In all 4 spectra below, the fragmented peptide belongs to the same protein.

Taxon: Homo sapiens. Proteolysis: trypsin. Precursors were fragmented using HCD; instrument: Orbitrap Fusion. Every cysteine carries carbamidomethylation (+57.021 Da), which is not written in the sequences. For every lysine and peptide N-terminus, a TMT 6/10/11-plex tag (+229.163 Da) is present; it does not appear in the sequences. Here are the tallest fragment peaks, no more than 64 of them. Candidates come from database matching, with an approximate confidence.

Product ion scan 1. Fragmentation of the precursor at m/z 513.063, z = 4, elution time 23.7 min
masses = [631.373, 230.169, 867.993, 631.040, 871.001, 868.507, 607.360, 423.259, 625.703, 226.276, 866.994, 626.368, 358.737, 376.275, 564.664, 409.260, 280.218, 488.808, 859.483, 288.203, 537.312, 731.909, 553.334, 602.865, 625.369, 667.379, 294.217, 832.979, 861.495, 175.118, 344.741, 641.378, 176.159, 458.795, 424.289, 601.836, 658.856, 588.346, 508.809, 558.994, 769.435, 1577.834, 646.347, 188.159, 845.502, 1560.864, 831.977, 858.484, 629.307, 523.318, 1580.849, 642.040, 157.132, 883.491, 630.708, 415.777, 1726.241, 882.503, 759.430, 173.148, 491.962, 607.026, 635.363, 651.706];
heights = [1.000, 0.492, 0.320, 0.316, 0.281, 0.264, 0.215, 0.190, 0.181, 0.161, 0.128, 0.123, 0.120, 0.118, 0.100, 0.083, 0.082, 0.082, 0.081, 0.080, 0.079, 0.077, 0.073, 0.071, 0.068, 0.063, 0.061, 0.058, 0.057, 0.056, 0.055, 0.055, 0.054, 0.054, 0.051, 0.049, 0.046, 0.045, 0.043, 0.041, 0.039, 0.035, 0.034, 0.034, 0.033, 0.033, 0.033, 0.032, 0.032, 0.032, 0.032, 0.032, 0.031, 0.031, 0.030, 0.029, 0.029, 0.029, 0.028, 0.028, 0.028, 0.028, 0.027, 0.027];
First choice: KEEVEENKK
Estimated probability: 0.99
Marked peaks: 230.169: whole tag; 294.217: b1²⁺; 358.737: b2²⁺; 376.275: y1; 415.777: y3-NH3²⁺; 423.259: b3²⁺; 424.289: y3²⁺; 488.808: y4²⁺; 508.809: p-NH3⁴⁺; 537.312: b5²⁺; 553.334: y5²⁺; 601.836: b6²⁺; 602.865: y6²⁺; 658.856: b7²⁺; 667.379: y7²⁺; 731.909: y8²⁺; 845.502: b3

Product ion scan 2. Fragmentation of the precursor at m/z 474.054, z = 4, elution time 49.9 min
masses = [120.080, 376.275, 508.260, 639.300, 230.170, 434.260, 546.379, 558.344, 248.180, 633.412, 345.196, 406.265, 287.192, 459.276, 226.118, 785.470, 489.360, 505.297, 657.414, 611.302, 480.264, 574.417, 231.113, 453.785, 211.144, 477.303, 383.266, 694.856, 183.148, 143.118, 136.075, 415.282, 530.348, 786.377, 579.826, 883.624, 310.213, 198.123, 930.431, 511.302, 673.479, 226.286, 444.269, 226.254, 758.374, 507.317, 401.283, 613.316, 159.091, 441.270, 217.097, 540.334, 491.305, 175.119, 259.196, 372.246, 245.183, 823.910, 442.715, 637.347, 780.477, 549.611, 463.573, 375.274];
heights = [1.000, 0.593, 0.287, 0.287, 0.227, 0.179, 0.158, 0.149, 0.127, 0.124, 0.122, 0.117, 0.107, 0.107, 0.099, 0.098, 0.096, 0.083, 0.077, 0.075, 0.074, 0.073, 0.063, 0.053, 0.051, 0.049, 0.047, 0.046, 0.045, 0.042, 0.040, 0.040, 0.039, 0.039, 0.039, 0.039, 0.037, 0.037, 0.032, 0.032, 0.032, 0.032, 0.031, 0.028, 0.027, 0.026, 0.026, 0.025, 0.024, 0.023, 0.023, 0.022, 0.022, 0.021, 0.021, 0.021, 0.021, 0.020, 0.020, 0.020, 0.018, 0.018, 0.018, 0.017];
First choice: AASVVQPQPLVVVK
Estimated probability: 0.99
Marked peaks: 230.170: whole tag; 310.213: PLV internal; 372.246: b2; 376.275: y1; 441.270: b3-H2O; 459.276: b3; 530.348: a4; 540.334: b4-H2O; 558.344: b4; 574.417: y3; 657.414: b5; 673.479: y4; 785.470: b6; 883.624: y6

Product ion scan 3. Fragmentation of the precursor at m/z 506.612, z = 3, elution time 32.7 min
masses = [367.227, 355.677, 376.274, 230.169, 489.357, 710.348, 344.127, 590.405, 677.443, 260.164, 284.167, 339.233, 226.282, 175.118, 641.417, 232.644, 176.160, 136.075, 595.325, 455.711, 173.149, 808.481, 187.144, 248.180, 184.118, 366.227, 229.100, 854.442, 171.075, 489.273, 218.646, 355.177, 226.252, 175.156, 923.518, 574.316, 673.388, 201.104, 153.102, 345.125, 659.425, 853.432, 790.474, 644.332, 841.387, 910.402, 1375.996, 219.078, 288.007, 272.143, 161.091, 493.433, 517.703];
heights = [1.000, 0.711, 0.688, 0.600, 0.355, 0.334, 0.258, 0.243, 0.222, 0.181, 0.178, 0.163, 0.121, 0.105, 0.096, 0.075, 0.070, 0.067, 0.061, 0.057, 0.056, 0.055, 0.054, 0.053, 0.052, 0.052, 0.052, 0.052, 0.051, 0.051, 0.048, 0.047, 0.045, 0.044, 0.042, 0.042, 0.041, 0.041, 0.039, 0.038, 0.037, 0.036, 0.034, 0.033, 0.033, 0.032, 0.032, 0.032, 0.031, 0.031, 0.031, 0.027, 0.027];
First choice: HPMDMSTIK
Estimated probability: 0.99
Marked peaks: 184.118: b1²⁺; 201.104: PM-CO internal; 219.078: MS internal; 229.100: PM internal; 230.169: whole tag; 232.644: b2²⁺; 339.233: a1; 344.127: PMD internal; 355.677: b4²⁺; 367.227: b1; 376.274: y1; 455.711: b6-H2O²⁺; 489.357: y2; 590.405: y3; 595.325: b3; 659.425: y4-H2O; 677.443: y4; 710.348: b4; 790.474: y5-H2O; 808.481: y5; 841.387: b5; 910.402: b6-H2O; 923.518: y6

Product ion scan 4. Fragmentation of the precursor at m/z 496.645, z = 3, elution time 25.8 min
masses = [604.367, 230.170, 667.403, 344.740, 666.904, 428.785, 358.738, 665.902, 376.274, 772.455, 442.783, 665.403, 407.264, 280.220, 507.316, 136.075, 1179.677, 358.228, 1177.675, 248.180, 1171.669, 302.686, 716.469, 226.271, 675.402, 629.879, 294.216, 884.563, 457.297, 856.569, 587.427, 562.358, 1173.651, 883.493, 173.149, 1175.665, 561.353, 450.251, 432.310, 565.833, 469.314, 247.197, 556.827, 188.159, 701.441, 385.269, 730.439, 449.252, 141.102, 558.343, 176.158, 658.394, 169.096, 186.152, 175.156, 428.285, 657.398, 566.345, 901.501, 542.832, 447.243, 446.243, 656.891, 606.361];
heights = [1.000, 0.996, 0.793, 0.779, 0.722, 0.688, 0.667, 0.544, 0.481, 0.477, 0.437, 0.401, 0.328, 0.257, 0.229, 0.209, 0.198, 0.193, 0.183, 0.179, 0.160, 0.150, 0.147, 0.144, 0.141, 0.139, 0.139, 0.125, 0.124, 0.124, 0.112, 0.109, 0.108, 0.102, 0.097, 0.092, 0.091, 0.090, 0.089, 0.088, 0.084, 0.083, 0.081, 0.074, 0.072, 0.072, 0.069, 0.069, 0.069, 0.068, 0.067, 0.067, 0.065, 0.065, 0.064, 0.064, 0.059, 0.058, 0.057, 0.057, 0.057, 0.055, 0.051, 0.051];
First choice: KEPAPMK
Estimated probability: 0.99
Marked peaks: 230.170: whole tag; 294.216: b1²⁺; 302.686: y3²⁺; 358.738: b2²⁺; 376.274: y1; 407.264: b3²⁺; 442.783: b4²⁺; 507.316: y2; 556.827: b6²⁺; 587.427: b1; 604.367: y3; 657.398: y4-H2O; 675.402: y4; 716.469: b2; 772.455: y5; 856.569: a4; 883.493: y6-H2O; 884.563: b4; 901.501: y6

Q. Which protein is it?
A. Bromodomain-containing protein 4 (BRD4, O60885).

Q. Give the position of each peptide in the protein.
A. HPMDMSTIK (396-404), KEEVEENKK (554-562), KEPAPMK (586-592), AASVVQPQPLVVVK (1098-1111).

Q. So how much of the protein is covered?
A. That is 39 of 1362 residues, so 3%.